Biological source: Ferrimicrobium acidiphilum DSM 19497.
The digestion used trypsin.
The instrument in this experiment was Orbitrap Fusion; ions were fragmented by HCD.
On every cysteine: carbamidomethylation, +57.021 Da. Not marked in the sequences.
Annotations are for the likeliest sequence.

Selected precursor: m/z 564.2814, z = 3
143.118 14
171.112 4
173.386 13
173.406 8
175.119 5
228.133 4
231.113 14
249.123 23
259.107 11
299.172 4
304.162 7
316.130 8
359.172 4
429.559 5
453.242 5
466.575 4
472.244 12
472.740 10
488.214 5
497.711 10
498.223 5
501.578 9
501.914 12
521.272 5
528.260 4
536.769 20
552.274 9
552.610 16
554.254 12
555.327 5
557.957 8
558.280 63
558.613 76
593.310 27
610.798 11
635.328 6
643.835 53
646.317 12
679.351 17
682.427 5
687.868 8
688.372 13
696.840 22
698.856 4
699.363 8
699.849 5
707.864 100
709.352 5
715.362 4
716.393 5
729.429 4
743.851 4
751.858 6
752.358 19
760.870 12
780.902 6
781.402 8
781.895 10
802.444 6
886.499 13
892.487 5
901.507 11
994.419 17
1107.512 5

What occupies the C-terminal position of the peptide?
Residue: arginine (R).

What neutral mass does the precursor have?
Neutral mass = 3 × (m/z − 1.00728) = 1689.822 Da.

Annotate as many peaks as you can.
y1 +R = 175.119; y2 +E = 304.162; y7(2+) = 472.740; y8(2+) +Q = 536.769; y9(2+) +L = 593.310; y10(2+) +T = 643.835; y11(2+) +A = 679.351; y12(2+) +G = 707.864; y12(3+) = 472.244; y13(2+) +F = 781.402; y13(3+) = 521.272; y8-NH3(2+) = 528.260; y10-NH3(2+) = 635.328; y12-H2O(2+) = 698.856; b2-H2O = 259.107; b3-H2O = 316.130; b5-H2O = 488.214; a2 = 249.123; p-H2O(3+) = 558.280; p-H2O(3+) iso1 = 558.613

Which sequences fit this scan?
EFGATLQHAFREER
Chance of being right: 0.99